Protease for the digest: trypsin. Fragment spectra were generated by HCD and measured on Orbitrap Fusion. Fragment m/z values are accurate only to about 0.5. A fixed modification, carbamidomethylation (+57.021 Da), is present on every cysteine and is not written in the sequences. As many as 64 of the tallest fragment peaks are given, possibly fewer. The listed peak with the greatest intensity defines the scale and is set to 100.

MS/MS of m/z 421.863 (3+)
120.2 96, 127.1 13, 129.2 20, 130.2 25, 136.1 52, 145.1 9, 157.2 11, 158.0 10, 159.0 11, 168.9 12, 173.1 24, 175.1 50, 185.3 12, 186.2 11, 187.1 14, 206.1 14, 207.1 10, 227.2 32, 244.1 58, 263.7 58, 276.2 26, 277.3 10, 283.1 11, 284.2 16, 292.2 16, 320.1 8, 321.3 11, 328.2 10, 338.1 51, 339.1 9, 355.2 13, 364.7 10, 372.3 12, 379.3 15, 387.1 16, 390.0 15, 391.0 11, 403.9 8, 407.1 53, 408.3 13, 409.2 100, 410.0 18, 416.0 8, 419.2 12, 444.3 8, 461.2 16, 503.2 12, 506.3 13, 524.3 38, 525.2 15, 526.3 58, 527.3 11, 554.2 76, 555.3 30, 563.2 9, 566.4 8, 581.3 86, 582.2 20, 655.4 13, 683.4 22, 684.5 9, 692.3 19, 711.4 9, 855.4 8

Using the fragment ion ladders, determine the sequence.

For the precursor at m/z 421.863 in charge state 3+, the neutral mass is 1262.567 Da.

y-ion series, C-terminus onward, starting at 19.018 (water plus a proton):
y1 175.1: +156.1 = R
y2 338.1: +163.0 = Y
y3 409.2: +71.1 = A
y4 524.3: +115.1 = D
y5 581.3: +57.0 = G
Taking the last y ion from MH+ leaves 682.3 = residues left unassigned

b ions read from the N-terminal end; the starting point is a proton (1.007):
b2 244.1: +243.1 = possibly D + K/Q, or E + N, or G + W, or R + S (order not shown)
b3 407.1: +163.0 = Y
b4 554.2: +147.1 = F
b5 683.4: +129.2 = E
b7 855.4: +172.0 = possibly A + T, or D + G (order not shown)
Between the last b ion and the whole peptide (MH+ - H2O): 390.2 = residues left unassigned

Together the steps give [gap 243.1]YFEGDAYR, with each open stretch written as its mass.

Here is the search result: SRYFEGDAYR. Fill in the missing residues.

SR weighs 243.133, for the gap of 243.1.
The peptide's calculated mass is 1262.568 Da.

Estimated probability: 0.99
Assigned peaks: 120.2: immonium F, 136.1: immonium Y, 175.1: y1, 244.1: b2, 320.1: y2-H2O, 338.1: y2, 379.3: a3, 407.1: b3, 408.3: b3 M+1, 409.2: y3, 410.0: y3 M+1, 416.0: prec-H2O+++, 506.3: y4-H2O, 524.3: y4, 525.2: y4 M+1, 554.2: b4, 555.3: b4 M+1, 581.3: y5, 582.2: y5 M+1, 683.4: b5, 684.5: b5 M+1, 855.4: b7